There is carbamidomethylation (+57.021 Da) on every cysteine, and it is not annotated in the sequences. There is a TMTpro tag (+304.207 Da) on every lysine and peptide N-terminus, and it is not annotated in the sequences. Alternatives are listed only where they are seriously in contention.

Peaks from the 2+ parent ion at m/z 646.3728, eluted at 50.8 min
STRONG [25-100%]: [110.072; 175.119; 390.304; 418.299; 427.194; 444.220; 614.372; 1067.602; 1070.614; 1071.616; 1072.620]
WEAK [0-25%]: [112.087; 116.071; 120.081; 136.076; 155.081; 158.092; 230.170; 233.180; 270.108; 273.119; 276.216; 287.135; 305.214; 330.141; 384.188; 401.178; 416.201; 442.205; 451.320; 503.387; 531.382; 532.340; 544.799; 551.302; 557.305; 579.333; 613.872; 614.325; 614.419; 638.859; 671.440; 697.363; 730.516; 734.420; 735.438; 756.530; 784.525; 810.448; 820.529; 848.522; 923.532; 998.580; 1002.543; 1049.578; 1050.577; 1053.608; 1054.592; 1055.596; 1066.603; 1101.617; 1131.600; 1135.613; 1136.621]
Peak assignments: 112.087 [imm. R-NH3]; 158.092 [y1-NH3+]; 175.119 [y1+]; 270.108 [int PGD]; 273.119 [y2-NH3+]; 305.214 [intact tag]; 330.141 [y3-NH3+]; 390.304 [a1+]; 418.299 [b1+]; 427.194 [y4-NH3+]; 444.220 [y4+]; 503.387 [a2+]; 531.382 [b2+]; 557.305 [y5+]; 614.325 [y6+]; 614.372 [precursor-CH4SO++]; 614.419 [b3-CH4SO+]; 671.440 [b4-CH4SO+]; 697.363 [y7-CH4SO+]; 735.438 [b4+]; 784.525 [b5-CH4SO+]; 810.448 [y8-CH4SO+]; 820.529 [a5+]; 848.522 [b5+]
Assignment: LLM[Oxidation]GIPGDR [near certain]
Calculated mass: 1290.7290 Da | Error: +1.5 ppm | Bond coverage: 6 of 8 | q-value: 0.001 | Protein match: UV excision repair protein RAD23 homolog B (RAD23B, P54727) | Protein positions: 225-233 | Specificity: one end was not made by the enzyme | Order not fixed by the main ion series: P6-D8

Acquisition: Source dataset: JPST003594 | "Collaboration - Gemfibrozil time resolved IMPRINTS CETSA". Organism(s): Homo sapiens. PC3 cells treated with gemfibrozil or DMSO, heat-challenged at several temperatures, soluble proteins digested, TMT16 labelled and pooled per temperature, fractionated offline, analysed on a Q Exactive. enzyme=trypsin. Spectra were acquired by HCD fragmentation; the instrument was Q Exactive.